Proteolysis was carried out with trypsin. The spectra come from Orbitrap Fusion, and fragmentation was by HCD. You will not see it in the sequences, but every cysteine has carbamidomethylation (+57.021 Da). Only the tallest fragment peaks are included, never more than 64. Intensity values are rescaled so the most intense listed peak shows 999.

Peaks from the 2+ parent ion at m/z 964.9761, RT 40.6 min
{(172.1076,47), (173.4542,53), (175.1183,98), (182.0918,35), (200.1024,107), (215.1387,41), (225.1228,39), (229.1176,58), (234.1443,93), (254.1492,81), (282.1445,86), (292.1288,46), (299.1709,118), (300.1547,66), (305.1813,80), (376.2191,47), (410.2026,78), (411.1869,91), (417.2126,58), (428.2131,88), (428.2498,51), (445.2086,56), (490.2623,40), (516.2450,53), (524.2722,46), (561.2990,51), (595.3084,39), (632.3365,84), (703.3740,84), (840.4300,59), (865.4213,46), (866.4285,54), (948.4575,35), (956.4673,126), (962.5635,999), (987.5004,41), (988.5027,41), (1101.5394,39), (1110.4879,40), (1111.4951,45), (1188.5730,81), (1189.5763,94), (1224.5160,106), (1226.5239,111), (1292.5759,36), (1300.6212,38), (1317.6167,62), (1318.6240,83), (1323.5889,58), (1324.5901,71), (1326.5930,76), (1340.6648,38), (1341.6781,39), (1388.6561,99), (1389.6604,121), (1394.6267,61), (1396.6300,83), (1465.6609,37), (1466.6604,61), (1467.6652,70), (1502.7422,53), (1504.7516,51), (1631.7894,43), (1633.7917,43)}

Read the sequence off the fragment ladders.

With a charge of 2+, the precursor at m/z 964.9761 amounts to 1927.938 Da as a neutral molecule.

y ions: C-terminus first, starting mass water plus a proton (19.018):
y2 234.1443: +215.1265 = a gap that may be K + S (this step gives no order)
y3 305.1813: +71.0370 = A
y4 376.2191: +71.0378 = A
y5 490.2623: +114.0432 = N
y6 561.2990: +71.0367 = A
y7 632.3365: +71.0375 = A
y8 703.3740: +71.0375 = A
y9 840.4300: +137.0560 = H
y10 987.5004: +147.0704 = F
y11 1101.5394: +114.0390 = N
y12 1188.5730: +87.0336 = S
y13 1317.6167: +129.0437 = E
y14 1388.6561: +71.0394 = A
MH+ exceeds the last y ion by 540.29, corresponding to a stretch of undetermined residues

Starting from a proton (1.007), the b series reads from the N-terminus:
b2 200.1024: +199.0951 = a gap that may be A + Q (this step gives no order)
b3 299.1709: +99.0685 = V
b4 428.2131: +129.0422 = E

Between the cleavages of b 428.2131 and y 1388.6561, by the precursor mass: 113.08 = L/I

Partial sequence: [gap 199.0951]VELAESNFHAAANAA[gap 215.1265]. Any L could be I.

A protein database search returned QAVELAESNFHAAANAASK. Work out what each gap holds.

QA weighs 199.096, for the gap of 199.0951.
SK weighs 215.127, for the gap of 215.1265.
Its calculated mass is 1927.939 Da, and the precursor gives 1927.938.

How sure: 99%
Annotation:
234.1443,y2+
305.1813,y3+
376.2191,y4+
490.2623,y5+
561.2990,y6+
632.3365,y7+
703.3740,y8+
840.4300,y9+
987.5004,y10+
1101.5394,y11+
1188.5730,y12+
1317.6167,y13+
1388.6561,y14+
865.4213,y17++
200.1024,b2+
299.1709,b3+
428.2131,b4+
182.0918,b2-H2O+
282.1445,b3-NH3+
410.2026,b4-H2O+
411.1869,b4-NH3+
524.2722,b5-NH3+
595.3084,b6-NH3+
172.1076,a2+
956.4673,precursor-NH3++
988.5027,y10+ 13C
1189.5763,y12+ 13C
1318.6240,y13+ 13C
1389.6604,y14+ 13C
Likely also present: ELGYAAVDDETTQQTMR [z=2] - y1+ 175.1183, b3+ 300.1547, y10+ 1224.5160, y11+ 1323.5889, y12+ 1394.6267, y13+ 1465.6609